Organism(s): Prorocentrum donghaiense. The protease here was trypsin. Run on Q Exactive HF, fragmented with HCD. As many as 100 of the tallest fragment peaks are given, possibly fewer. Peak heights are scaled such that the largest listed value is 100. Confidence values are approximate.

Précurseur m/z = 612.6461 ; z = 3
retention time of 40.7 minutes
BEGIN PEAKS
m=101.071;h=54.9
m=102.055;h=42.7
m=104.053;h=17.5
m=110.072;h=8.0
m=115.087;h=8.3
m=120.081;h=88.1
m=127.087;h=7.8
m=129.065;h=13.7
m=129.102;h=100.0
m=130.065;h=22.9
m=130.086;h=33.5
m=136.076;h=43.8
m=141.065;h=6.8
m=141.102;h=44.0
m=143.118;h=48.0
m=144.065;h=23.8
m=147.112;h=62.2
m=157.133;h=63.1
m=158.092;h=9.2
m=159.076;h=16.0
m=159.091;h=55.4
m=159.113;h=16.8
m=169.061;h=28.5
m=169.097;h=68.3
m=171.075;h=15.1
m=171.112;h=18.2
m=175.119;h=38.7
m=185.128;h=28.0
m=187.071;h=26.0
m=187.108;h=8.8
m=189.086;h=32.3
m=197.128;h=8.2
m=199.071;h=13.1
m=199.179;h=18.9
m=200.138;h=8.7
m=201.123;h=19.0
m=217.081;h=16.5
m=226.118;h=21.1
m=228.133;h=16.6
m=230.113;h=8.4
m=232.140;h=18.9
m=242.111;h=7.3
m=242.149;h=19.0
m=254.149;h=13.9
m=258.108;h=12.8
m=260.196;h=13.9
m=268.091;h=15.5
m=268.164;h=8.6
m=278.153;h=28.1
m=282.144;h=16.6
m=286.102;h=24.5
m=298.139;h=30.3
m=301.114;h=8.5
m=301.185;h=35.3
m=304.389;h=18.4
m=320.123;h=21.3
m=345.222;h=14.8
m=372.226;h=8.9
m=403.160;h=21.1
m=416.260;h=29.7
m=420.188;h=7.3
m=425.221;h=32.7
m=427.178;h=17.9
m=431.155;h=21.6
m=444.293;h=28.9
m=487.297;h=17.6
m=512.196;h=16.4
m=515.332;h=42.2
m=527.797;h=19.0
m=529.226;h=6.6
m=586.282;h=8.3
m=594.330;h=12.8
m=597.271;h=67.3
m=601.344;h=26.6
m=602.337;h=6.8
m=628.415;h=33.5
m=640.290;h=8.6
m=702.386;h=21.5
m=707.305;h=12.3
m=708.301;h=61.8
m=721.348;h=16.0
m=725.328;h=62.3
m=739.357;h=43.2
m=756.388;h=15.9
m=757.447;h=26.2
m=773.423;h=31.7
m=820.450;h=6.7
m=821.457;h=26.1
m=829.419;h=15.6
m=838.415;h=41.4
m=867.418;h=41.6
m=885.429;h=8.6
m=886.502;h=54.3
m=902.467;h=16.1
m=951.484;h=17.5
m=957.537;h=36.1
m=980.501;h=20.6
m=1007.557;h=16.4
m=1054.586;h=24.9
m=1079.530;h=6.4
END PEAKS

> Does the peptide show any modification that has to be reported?
No modifications to list.

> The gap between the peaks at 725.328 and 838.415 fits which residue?
Gap of 113.087 observed, consistent with residue mass 113.084 for leucine or isoleucine (L/I).

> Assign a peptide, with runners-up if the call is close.
* EGLDDKVQLIQGDFMK - very high, 99%

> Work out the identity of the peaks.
[(101.071, "imm Q"), (102.055, "a1"), (104.053, "imm M"), (120.081, "imm F"), (129.102, "y1-H2O"), (130.086, "y1-NH3"), (147.112, "y1"), (159.076, "a2"), (169.061, "b2-H2O"), (187.071, "b2"), (278.153, "y2"), (282.144, "b3-H2O"), (301.114, "internal-QGD"), (320.123, "internal-GDF"), (425.221, "y3"), (512.196, "b5-H2O"), (597.271, "y5"), (640.290, "b6-H2O"), (708.301, "y6-NH3"), (725.328, "y6"), (739.357, "b7-H2O"), (838.415, "y7"), (867.418, "b8-H2O"), (885.429, "b8"), (980.501, "b9-H2O")]

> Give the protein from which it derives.
Methyltransferase (PCOR1329_LOCUS43456, A0ABN9TYW1, Prorocentrum cordatum), residues 188 to 203.

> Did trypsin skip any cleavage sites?
Missed after K6; count 1.

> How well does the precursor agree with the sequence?
The mass error is +1.6 ppm, as the calculated m/z is 612.6451.